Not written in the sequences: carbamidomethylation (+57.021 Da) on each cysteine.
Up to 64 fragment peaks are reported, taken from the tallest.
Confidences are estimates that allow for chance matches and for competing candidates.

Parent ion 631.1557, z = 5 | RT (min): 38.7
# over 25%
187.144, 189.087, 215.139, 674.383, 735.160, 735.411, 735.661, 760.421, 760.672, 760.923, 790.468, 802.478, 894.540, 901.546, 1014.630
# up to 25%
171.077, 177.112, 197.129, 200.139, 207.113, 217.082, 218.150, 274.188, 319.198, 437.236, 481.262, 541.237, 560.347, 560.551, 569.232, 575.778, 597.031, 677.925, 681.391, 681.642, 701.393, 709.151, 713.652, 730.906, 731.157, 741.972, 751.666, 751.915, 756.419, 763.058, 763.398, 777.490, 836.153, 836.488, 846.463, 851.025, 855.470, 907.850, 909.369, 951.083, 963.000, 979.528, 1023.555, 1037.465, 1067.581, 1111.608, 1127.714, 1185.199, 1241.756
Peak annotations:
mz,ion
218.150,y2+
319.198,y3+
674.383,y6+
802.478,y7+
901.546,y8+
1014.630,y9+
1127.714,y10+
1241.756,y11+
677.925,y12++
741.972,y13++
777.490,y14++
851.025,y15++
894.540,y16++
951.083,y17++
1185.199,y21++
790.468,y21+++
836.153,y22+++
907.850,y24+++
215.139,b2+
200.139,y2-H2O+
197.129,b2-H2O+
187.144,a2+
171.077,internal TS-H2O
189.087,internal TS
217.082,internal SE
836.488,y22+++ iso1
Sequence: LTSESQHPQDKISFAKLNLIVKNQLTAK
Posterior probability: 99%
Modifications: none | Formula: C140H235N39O43 | Theoretical neutral mass: 3150.7401 Da | Cleavages seen: 18 of 27 | From protein: Apolipophorins (apolpp, Q9V496) | Position in protein: 1401-1428 | Observed mass: 3150.742 Da | Order not fixed by the main ion series: L1-T2, S3-E4, S5-Q6, P8-K11, N23-L25, A27-K28

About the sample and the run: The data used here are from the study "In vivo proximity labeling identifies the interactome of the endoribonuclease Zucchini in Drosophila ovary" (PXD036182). Taxon: Drosophila melanogaster. Digestion: trypsin. Fragment spectra were generated by HCD and measured on Orbitrap Eclipse.